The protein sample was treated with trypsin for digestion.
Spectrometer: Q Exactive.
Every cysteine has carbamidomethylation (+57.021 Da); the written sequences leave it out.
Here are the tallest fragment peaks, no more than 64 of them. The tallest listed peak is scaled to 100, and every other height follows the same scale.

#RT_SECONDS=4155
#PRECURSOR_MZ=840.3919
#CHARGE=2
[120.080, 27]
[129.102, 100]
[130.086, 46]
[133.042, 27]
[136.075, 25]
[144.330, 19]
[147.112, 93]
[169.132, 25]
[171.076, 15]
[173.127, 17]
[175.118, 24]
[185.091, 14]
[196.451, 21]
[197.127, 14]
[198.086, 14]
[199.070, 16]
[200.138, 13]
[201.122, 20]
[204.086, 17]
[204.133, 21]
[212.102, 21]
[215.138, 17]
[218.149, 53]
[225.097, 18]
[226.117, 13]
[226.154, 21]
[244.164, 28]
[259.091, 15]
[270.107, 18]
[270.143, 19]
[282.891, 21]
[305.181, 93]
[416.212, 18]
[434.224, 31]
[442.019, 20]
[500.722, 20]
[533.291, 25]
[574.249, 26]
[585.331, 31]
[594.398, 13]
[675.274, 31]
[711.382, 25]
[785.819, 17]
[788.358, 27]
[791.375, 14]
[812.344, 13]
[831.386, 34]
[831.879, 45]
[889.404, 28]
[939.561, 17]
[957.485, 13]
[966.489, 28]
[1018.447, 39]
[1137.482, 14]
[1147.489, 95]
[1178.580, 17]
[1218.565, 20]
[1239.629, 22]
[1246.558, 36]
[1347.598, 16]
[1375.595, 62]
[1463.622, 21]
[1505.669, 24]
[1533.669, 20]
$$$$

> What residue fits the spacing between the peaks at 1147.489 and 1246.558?
The step is 99.069; valine (V) has residue mass 99.068 and matches it.

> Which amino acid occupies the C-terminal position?
Residue: lysine (K).

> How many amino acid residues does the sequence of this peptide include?
It contains 14 residues.

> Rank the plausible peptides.
RMEEELTEEVESAK, probability 0.99

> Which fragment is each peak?
y1 = 147.112, y2 = 218.149, y3 = 305.181, y4 = 434.224, y5 = 533.291, y7 = 791.375, b5 = 675.274, b6 = 788.358, b7 = 889.404, b8 = 1018.447, b9 = 1147.489, b9²⁺ = 574.249, b10 = 1246.558, b11 = 1375.595, b13 = 1533.669, y1-H2O = 129.102, y1-NH3 = 130.086, y2-H2O = 200.138, y2-NH3 = 201.122, y4-H2O = 416.212, y13-H2O = 1505.669, b8-H2O²⁺ = 500.722, a10 = 1218.565, a11 = 1347.598, precursor-H2O²⁺ = 831.386, precursor-NH3²⁺ = 831.879, LT-H2O internal = 197.127, LT internal = 215.138, EE internal = 259.091

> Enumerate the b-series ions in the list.
b5, b6, b7, b8, b9, b10, b11 and b13.